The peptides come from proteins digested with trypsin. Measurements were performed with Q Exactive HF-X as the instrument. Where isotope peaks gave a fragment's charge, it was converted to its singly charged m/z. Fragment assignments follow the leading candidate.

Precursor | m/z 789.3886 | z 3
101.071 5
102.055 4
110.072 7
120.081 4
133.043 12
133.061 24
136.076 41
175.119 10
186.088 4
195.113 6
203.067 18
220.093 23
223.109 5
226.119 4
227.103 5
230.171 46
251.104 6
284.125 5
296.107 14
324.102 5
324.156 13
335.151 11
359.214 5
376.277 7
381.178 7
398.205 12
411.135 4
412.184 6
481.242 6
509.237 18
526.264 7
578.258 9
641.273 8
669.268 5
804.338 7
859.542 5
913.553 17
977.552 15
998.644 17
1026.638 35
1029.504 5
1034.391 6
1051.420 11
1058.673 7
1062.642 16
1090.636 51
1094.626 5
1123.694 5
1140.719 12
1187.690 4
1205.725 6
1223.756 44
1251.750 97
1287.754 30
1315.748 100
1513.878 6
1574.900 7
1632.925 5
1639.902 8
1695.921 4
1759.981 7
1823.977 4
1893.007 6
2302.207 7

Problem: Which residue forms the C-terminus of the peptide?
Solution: N (asparagine).

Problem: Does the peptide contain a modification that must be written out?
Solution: Yes. Modification(s): a TMT 6/10/11-plex tag on the N-terminus, oxidation on M3, a TMT 6/10/11-plex tag on K4 and carbamidomethylation on C13.

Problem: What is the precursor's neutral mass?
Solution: By the relation M = (m/z − 1.00728) × 3, M is 2365.144 Da.

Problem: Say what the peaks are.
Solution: 133.06: y1 +N, 220.09: y2 +S, 1051.42: y9, 359.21: b1 +[TMT6plex]-E, 977.55: b4 +NM[Oxidation]K[TMT6plex], 1090.64: b5 +L, 1187.69: b6 +P, 1315.75: b7 +Q, 1695.92: b11, 1823.98: b12 +Q, 203.07: y2-NH3, 1034.39: y9-NH3, 913.55: b4-CH4SO, 1026.64: b5-CH4SO, 1123.69: b6-CH4SO, 1251.75: b7-CH4SO, 1574.90: b10-CH4SO, 1759.98: b12-CH4SO, 1062.64: a5, 1287.75: a7, 284.13: int. PEG, 324.16: int. PPE, 381.18: int. PPEG, 411.14: int. C[Carbamidomethyl]YS, 412.18: int. PEGQ, 509.24: int. PPEGQ, 669.27: int. PPEGQC[Carbamidomethyl], 101.07: Q immonium, 102.06: E immonium, 133.04: C(cam) immonium, 136.08: Y immonium, 230.17: cleaved tag

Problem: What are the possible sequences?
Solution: [TMT6plex]-ENM[Oxidation]K[TMT6plex]LPQPPEGQC[Carbamidomethyl]YSN (prob. 99%)

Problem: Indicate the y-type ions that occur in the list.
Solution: y1, y2 and y9.

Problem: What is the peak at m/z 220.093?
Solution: At m/z 220.093 the ion is y2, which denotes the last 2 residues (SN), charge 1+.